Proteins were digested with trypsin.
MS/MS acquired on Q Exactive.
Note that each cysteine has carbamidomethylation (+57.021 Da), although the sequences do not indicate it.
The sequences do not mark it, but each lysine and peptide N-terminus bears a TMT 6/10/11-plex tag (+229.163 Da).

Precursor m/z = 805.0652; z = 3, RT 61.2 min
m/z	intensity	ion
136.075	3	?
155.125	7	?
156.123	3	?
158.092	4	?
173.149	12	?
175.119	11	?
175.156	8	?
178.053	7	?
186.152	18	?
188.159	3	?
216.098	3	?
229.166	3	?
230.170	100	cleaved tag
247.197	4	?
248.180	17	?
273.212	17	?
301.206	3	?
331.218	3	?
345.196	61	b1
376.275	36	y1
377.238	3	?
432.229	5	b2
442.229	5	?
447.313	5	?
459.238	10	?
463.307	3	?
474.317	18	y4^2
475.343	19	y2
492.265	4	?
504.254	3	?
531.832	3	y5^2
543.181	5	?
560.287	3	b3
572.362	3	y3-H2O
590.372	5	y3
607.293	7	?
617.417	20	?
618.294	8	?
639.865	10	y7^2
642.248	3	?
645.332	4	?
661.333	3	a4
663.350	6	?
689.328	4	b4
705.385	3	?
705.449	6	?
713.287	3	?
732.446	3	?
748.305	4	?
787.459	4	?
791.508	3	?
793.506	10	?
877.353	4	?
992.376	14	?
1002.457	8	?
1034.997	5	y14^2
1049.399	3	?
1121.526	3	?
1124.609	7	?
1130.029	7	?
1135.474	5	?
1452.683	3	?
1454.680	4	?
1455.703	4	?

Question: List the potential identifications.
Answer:
1. N[+0.9840]SQEDSEDSEDKDVK (confidence 99%)

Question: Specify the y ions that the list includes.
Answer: y1, y2, y3, y4, y5, y7 and y14.

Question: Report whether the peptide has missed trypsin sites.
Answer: No cut occurred after K12, so the count is 1.